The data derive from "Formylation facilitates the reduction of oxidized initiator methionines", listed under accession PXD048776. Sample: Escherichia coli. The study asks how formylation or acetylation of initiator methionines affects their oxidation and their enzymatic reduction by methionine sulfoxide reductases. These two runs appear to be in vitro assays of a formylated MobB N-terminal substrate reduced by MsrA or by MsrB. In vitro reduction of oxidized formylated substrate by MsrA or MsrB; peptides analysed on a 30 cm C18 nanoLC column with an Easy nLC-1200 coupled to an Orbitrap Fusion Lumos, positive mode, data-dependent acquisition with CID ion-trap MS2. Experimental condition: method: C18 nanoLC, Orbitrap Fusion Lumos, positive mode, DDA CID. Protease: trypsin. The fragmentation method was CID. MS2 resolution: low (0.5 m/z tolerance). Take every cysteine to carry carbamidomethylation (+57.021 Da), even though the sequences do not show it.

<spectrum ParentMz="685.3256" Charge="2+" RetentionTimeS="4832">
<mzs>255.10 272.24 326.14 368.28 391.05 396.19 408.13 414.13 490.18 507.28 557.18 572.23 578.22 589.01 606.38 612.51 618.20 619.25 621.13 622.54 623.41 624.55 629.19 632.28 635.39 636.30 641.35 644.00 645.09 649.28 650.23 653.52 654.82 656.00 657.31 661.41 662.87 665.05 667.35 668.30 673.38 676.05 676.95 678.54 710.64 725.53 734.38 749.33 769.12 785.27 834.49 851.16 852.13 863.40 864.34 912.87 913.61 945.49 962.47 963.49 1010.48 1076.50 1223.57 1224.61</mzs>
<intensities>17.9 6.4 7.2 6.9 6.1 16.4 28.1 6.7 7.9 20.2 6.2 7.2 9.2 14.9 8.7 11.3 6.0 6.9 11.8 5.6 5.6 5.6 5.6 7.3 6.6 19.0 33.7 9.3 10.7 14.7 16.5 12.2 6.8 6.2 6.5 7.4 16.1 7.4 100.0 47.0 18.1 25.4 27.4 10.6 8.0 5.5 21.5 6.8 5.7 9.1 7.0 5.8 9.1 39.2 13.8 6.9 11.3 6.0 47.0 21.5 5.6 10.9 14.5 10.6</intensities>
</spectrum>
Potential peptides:
1) VPYNFLEVNM[Oxidation]Q	very strong
Modifications: oxidation on M10
Molecular formula: C62H92N14O19S
Mass error: -1.3 ppm
Intensity explained: 32%
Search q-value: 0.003
Protein: Outer membrane protein Slp (slp, P37194)
Specificity: one end was not made by the enzyme
Assignments:
* 391.05 = y3-NH3
* 408.13 = y3
* 490.18 = y4-NH3
* 507.28 = y4
* 618.20 = y5-H2O
* 619.25 = y5-NH3
* 636.30 = y5
* 734.38 = b6
* 749.33 = y6
* 863.40 = b7
* 864.34 = b7 isotope
* 945.49 = b8-NH3
* 962.47 = b8
* 963.49 = b8 isotope
* 1010.48 = y8
* 1076.50 = b9
* 1223.57 = b10
* 1224.61 = b10 isotope